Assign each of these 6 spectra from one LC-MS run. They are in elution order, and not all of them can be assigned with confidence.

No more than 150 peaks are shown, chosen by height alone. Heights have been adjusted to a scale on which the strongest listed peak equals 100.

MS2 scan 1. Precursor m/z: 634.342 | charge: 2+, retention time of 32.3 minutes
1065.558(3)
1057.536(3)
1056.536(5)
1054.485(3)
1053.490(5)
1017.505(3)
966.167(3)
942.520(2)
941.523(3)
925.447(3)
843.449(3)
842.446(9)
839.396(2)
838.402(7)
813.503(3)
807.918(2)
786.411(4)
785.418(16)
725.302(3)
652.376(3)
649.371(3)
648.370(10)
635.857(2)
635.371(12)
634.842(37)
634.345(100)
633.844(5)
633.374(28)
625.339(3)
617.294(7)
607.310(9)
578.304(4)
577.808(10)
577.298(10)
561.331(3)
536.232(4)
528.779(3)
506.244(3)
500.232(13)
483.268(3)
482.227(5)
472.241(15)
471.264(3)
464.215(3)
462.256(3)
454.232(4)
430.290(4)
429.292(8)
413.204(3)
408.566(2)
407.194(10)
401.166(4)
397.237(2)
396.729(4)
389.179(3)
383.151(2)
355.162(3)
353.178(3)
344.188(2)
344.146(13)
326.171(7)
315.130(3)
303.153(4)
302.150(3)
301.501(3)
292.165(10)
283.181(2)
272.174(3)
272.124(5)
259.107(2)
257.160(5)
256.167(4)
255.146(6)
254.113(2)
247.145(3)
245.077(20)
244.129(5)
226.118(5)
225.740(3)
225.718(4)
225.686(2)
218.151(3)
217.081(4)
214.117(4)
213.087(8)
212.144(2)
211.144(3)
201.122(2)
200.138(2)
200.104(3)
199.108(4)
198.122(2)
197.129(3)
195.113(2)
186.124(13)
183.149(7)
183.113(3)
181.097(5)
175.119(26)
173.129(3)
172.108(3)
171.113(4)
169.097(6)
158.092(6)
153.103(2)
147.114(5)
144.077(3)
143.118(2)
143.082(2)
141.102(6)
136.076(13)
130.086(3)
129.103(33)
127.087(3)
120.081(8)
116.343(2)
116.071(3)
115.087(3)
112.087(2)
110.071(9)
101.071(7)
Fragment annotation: 110.071 = imm H, 112.087 = imm R-NH3, 158.092 = y1-NH3+, 175.119 = y1+, 183.149 = a2+, 211.144 = b2+, 272.124 = internal DVG, 326.171 = b3+, 462.256 = y9-H2O++, 471.264 = y9++, 528.779 = y10++, 561.331 = y5+, 577.298 = y11++, 625.339 = parent-NH3++, 633.844 = parent++, 634.345 = parent++ M+1, 634.842 = parent++ M+2, 648.370 = y6+, 649.371 = y6+ M+1, 785.418 = y7+, 842.446 = y8+, 843.449 = y8+ M+1, 941.523 = y9+, 942.520 = y9+ M+1, 1056.536 = y10+, 1057.536 = y10+ M+1
Sequence: LPDVGHSLATTR as its M+1 isotope
Estimated confidence: 0.90
Calculated monoisotopic mass: 1265.6728 Da
Share of listed intensity explained: 37%
Residues whose order the peaks leave open: L8-T11

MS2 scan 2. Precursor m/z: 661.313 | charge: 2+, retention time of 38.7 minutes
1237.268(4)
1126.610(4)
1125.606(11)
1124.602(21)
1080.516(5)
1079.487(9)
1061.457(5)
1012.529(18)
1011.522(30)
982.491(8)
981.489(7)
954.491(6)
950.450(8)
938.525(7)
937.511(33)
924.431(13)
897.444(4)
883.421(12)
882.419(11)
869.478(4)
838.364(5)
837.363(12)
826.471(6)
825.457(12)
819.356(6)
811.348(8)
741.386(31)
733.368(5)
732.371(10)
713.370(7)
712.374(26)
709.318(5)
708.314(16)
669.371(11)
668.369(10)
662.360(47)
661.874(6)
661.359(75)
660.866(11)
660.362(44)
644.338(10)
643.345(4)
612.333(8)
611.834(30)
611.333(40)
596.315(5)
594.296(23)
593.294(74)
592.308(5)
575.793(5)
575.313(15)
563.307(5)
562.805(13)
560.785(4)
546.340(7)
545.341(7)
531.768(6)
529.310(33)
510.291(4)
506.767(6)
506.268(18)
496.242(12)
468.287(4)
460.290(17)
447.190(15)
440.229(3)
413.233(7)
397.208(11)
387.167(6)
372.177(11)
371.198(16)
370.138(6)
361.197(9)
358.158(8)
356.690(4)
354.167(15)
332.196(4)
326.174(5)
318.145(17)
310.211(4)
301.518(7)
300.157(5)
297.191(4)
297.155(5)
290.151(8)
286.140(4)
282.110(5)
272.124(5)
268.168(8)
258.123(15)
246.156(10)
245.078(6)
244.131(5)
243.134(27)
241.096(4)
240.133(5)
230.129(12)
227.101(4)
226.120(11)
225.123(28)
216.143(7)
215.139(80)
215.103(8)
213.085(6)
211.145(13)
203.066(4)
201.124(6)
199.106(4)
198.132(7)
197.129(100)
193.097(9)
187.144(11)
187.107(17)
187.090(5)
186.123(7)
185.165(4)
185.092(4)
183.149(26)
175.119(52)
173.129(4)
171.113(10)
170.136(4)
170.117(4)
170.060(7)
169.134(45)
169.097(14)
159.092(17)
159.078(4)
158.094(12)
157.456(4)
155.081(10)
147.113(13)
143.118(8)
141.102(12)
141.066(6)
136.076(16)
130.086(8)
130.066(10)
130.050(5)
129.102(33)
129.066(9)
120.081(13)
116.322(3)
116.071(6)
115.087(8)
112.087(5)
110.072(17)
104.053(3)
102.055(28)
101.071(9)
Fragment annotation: 102.055 = a1+, 129.102 = y1-H2O+, 130.086 = y1-NH3+, 136.076 = imm Y, 147.113 = y1+, 215.139 = a2+, 216.143 = a2+ M+1, 225.123 = b2-H2O+, 243.134 = b2+, 354.167 = b3-H2O+, 372.177 = b3+, 447.190 = internal PYE(cam), 496.242 = y3+, 593.294 = y4+, 594.296 = y4+ M+1, 708.314 = y5+, 709.318 = y5+ M+1, 819.356 = y6-H2O+, 837.363 = y6+, 838.364 = y6+ M+1, 950.450 = y7+, 1079.487 = y8+
Sequence: EIELEDPYE(cam)K
Estimated confidence: 0.75
Next best: other [0.25]

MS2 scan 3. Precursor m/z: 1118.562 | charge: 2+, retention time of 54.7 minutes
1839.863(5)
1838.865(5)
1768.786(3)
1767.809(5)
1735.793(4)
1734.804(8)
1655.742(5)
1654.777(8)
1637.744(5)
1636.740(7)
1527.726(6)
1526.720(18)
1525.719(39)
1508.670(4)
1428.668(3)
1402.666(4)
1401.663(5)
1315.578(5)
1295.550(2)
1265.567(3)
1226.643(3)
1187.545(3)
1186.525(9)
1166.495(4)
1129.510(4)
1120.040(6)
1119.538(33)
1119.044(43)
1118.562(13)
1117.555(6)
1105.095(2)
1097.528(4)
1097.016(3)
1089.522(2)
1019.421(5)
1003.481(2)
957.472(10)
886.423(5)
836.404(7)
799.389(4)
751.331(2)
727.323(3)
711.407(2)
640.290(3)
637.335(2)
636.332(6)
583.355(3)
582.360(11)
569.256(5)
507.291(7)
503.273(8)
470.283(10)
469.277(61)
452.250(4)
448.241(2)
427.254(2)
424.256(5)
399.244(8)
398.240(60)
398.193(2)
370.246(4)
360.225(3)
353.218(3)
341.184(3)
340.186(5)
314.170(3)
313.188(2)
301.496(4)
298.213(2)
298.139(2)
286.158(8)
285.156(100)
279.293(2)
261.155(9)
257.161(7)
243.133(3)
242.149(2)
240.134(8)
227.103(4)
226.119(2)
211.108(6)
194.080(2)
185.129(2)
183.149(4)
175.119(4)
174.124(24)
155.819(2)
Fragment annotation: 185.129 = internal IA, 227.103 = internal EP, 242.149 = internal QI, 243.133 = internal IE, 257.161 = a2+, 261.155 = y2+, 285.156 = b2+, 286.158 = b2+ M+1, 298.213 = internal IAI, 313.188 = internal QIA, 314.170 = internal AIE, 340.186 = internal IEP, 360.225 = y3+, 370.246 = a3+, 398.240 = b3+, 399.244 = b3+ M+1, 427.254 = internal IAIE, 452.250 = b4-NH3+, 469.277 = b4+, 470.283 = b4+ M+1, 507.291 = y4+, 569.256 = internal PIEGGD, 582.360 = b5+, 636.332 = y5+, 637.335 = y5+ M+1, 711.407 = b6+, 799.389 = y6+, 886.423 = y7+, 957.472 = y8+, 1118.562 = parent++, 1129.510 = y10+, 1186.525 = y11+, 1315.578 = y12+, 1428.668 = y13+, 1508.670 = y14-NH3+, 1525.719 = y14+, 1526.720 = y14+ M+1, 1527.726 = y14+ M+2, 1636.740 = y15-H2O+, 1637.744 = y15-H2O+ M+1, 1654.777 = y15+, 1767.809 = y16+, 1838.865 = y17+, 1839.863 = y17+ M+1
Sequence: (cam)-VQIAIEPIEGGDASYEFVNK
Estimated confidence: 0.75
Next best: other [0.25]

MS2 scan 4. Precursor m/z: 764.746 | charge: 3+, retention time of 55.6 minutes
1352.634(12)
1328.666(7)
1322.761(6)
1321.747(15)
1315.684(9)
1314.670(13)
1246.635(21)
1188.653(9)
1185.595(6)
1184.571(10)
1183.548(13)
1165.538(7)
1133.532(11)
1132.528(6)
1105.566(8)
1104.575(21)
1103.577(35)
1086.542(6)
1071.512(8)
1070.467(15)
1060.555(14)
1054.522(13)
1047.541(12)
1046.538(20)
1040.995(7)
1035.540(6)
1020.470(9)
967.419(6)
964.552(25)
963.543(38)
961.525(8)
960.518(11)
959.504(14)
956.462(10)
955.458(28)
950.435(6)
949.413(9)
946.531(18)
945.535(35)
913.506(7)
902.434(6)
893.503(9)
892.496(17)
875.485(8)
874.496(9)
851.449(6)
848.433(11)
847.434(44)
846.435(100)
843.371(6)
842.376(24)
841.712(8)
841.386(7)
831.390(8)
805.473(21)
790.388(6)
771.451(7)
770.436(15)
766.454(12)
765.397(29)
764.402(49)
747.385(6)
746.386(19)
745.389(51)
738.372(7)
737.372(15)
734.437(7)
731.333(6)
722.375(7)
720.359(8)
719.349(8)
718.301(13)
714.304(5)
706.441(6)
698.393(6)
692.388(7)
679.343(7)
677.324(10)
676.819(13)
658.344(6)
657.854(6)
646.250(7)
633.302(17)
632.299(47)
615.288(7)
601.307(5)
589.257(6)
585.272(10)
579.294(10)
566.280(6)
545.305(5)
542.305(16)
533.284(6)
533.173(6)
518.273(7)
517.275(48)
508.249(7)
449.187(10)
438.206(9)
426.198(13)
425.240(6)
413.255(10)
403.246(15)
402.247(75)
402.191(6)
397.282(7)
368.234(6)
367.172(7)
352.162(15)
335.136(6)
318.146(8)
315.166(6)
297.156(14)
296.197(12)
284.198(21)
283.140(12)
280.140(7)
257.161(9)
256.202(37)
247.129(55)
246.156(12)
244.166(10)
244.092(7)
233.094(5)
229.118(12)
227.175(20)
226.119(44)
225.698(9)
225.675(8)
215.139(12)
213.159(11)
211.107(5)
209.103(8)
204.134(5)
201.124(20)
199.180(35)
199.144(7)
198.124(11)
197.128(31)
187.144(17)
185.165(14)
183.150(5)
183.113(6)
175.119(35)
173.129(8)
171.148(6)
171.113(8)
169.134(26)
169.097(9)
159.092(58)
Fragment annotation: 159.092 = imm W, 169.097 = internal AP, 171.113 = internal AV, 173.129 = internal SL-CO, 175.119 = y1+, 183.113 = internal SL-H2O, 187.144 = internal LT-CO, 197.128 = internal LT-H2O, 198.124 = internal PQ-CO, 199.180 = a2+, 201.124 = internal SL, 209.103 = internal AH, 215.139 = internal LT, 226.119 = internal PQ, 227.175 = b2+, 229.118 = internal LD, 244.092 = internal DGA, 257.161 = y2-NH3+, 280.140 = internal AHA, 283.140 = internal PQG, 297.156 = internal APQ, 367.172 = internal AHAS, 402.247 = y4+, 403.246 = y4+ M+1, 413.255 = b3+, 517.275 = y5+, 518.273 = y5+ M+1, 632.299 = y6+, 633.302 = y6+ M+1, 657.854 = b13-H2O++, 658.344 = b13-NH3++, 706.441 = a6+, 734.437 = b6+, 745.389 = y7+, 746.386 = y7+ M+1, 747.385 = y7+ M+2, 805.473 = b7+, 846.435 = y8+, 847.434 = y8+ M+1, 848.433 = y8+ M+2, 874.496 = b8-H2O+, 892.496 = b8+, 893.503 = b8+ M+1, 945.535 = b9-H2O+, 946.531 = b9-H2O+ M+1, 959.504 = y9+, 963.543 = b9+, 964.552 = b9+ M+1, 1046.538 = y10+, 1047.541 = y10+ M+1, 1086.542 = y11-NH3+, 1103.577 = y11+, 1104.575 = y11+ M+1, 1188.653 = b11+, 1328.666 = y13+
Sequence: LLWLAHASAPQGSLTLDDGAVR as its M+1 isotope
Estimated confidence: 0.99
Calculated monoisotopic mass: 2290.2070 Da
Share of listed intensity explained: 53%
Residues whose order the peaks leave open: L4-H6, P10-Q11, G19-V21

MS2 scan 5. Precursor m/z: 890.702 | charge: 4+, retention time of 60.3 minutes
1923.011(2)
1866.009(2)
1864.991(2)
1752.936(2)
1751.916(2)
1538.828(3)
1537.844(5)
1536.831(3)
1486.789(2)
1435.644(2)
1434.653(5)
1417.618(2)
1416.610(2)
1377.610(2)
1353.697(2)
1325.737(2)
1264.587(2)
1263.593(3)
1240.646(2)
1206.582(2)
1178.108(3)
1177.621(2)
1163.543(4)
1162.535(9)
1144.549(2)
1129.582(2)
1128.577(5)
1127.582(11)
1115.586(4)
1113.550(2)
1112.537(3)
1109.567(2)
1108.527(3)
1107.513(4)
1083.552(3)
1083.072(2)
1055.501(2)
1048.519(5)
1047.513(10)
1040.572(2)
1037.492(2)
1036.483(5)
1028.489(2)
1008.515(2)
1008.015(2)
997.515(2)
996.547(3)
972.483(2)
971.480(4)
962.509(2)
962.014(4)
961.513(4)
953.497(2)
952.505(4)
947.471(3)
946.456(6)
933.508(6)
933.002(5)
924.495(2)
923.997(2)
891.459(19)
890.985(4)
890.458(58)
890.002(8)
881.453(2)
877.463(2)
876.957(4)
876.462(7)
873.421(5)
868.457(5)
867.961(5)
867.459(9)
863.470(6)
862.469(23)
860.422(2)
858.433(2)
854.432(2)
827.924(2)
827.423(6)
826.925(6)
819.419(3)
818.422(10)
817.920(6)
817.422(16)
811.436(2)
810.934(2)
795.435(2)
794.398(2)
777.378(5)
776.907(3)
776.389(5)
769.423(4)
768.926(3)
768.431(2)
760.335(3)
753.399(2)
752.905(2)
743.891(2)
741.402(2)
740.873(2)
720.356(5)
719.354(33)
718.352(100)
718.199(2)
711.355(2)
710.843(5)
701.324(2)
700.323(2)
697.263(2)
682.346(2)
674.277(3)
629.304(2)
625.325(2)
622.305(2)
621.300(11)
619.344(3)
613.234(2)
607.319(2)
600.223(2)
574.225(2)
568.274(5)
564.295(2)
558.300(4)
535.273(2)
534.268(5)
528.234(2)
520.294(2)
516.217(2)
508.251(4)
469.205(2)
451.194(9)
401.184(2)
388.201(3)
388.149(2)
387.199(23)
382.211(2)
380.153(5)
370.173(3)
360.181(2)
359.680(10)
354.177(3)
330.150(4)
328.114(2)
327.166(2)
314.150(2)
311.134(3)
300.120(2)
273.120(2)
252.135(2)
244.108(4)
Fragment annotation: 273.120 = y2-NH3+, 327.166 = internal PTAG, 330.150 = b3+, 354.177 = internal PGAQ, 359.680 = y6++, 360.181 = y6++ M+1, 370.173 = y3-NH3+, 387.199 = y3+, 388.149 = internal GNTD, 388.201 = y3+ M+1, 401.184 = b4+, 534.268 = y4+, 535.273 = y4+ M+1, 564.295 = b11++, 621.300 = y5+, 622.305 = y5+ M+1, 674.277 = b7+, 701.324 = y6-NH3+, 718.352 = y6+, 719.354 = y6+ M+1, 720.356 = y6+ M+2, 740.873 = b15++, 776.389 = b16++, 817.422 = y7+, 818.422 = y7+ M+1, 819.419 = y7+ M+2, 826.925 = b17++, 827.423 = b17++ M+1, 827.924 = b17++ M+2, 867.459 = b18-H2O++, 867.961 = b18-H2O++ M+1, 868.457 = b18-H2O++ M+2, 876.462 = b18++, 876.957 = b18++ M+1, 877.463 = b18++ M+2, 923.997 = b19-H2O++, 924.495 = b19-H2O++ M+1, 933.002 = b19++, 933.508 = b19++ M+1, 946.456 = y8+, 952.505 = b20-H2O++, 961.513 = b20++, 962.014 = b20++ M+1, 962.509 = b20++ M+2, 971.480 = b10+, 972.483 = b10+ M+1, 1047.513 = y9+, 1048.519 = y9+ M+1, 1109.567 = b11-H2O+, 1127.582 = b11+, 1128.577 = b11+ M+1, 1129.582 = b11+ M+2, 1162.535 = y10+, 1163.543 = y10+ M+1, 1263.593 = y11+, 1264.587 = y11+ M+1, 1377.610 = y12+, 1434.653 = y13+, 1435.644 = y13+ M+1, 1751.916 = b18+, 1864.991 = b19+, 1866.009 = b19+ M+1
Sequence: MPTAGTDALLRPGAQATVIGW(ox)GNTDTEVPSFPDR as its M+2 isotope
Estimated confidence: 0.90
Calculated monoisotopic mass: 3556.7256 Da
Share of listed intensity explained: 55%
Residues whose order the peaks leave open: M1-T3, G5-D7, A8-L10, P12-Q15, P32-R34

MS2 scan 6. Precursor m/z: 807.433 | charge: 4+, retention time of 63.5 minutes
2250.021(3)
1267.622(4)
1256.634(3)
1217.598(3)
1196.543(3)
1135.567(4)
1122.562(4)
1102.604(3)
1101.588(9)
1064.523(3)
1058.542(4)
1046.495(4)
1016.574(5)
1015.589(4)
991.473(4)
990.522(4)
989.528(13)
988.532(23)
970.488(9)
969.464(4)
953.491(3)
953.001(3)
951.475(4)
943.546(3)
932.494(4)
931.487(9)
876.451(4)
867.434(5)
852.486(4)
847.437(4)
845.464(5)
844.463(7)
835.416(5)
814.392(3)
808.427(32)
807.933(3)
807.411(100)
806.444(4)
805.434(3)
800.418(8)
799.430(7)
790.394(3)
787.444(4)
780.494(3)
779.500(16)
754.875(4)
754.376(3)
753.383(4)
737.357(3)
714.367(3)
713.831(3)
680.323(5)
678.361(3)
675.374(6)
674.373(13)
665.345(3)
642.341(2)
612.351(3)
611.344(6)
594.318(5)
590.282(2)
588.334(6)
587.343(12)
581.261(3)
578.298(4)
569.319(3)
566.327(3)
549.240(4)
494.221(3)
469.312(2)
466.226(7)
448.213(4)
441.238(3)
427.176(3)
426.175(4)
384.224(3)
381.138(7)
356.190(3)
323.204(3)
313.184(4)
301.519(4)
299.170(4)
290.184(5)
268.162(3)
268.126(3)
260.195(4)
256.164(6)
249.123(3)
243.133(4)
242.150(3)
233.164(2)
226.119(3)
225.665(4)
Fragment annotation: 242.150 = internal AGL, 256.164 = b3+, 260.195 = y2+, 313.184 = internal AAGL, 323.204 = internal PPK, 356.190 = internal AGLN, 384.224 = b5+, 569.319 = y5-H2O+, 587.343 = y5+, 594.318 = b7-NH3+, 611.344 = b7+, 612.351 = b7+ M+1, 665.345 = b15-NH3++, 674.373 = y6+, 675.374 = y6+ M+1, 714.367 = b16-H2O++, 787.444 = y7+, 844.463 = y8+, 845.464 = y8+ M+1, 847.437 = b18++, 867.434 = b19-NH3++, 931.487 = y19-H2O++, 988.532 = y10+, 989.528 = y10+ M+1, 1101.588 = y11+
Sequence: LAAAGLNPPKGPDGSVFTGMATAIGSGISPTELK as its M+1 isotope
Estimated confidence: 0.90
Calculated monoisotopic mass: 3224.6751 Da
Share of listed intensity explained: 28%
Residues whose order the peaks leave open: L1-A3, A4-G5, L6-N7, P8-T18, G19-A23, G25-S26, P30-E32, L33-K34

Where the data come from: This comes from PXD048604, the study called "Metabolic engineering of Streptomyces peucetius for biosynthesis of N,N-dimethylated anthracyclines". The sample was prepared from Streptomyces peucetius subsp. caesius. Proteins were cut into peptides with trypsin. Note that the data were acquired on Q Exactive HF with HCD fragmentation.